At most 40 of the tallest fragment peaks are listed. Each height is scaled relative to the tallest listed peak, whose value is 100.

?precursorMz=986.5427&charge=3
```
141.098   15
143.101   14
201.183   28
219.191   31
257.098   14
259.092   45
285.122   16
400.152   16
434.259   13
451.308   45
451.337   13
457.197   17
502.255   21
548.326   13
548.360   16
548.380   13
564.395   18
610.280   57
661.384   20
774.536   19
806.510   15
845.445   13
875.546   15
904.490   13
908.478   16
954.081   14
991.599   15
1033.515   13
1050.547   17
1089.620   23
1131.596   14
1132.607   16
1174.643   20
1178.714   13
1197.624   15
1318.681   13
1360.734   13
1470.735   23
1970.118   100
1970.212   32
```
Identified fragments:
285.122	y2 +HE
400.152	y3 +D
610.280	y5 +PL
434.259	b1 +(itraq8)-E
904.490	b5
1132.607	b7 +EV
1360.734	b9 +ID
1174.643	b15²⁺
Peptide call: (itraq8)-EVEIEEVIDVK(itraq8)EEVVPLDHE [0.90]
Modified residues: an iTRAQ 8-plex tag on the N-terminus and an iTRAQ 8-plex tag on K11
Error: +10.8 ppm
Intensity explained: 19%
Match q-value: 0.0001
Likely also present: (itraq8)-M(ox)ELVDAAFPLLK(itraq8) [z=2] - b5 908.478, b7 1050.547, y8 1178.714, b8 1197.624

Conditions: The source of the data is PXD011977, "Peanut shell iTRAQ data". The material is from Arachis hypogaea. Experimental condition: run type: fraction series; material: shell; extract: high-pH reversed-phase peptide fraction; itraq channels: mixed treatment conditions. The peptides come from proteins digested with trypsin. The peptides were measured on TripleTOF 5600.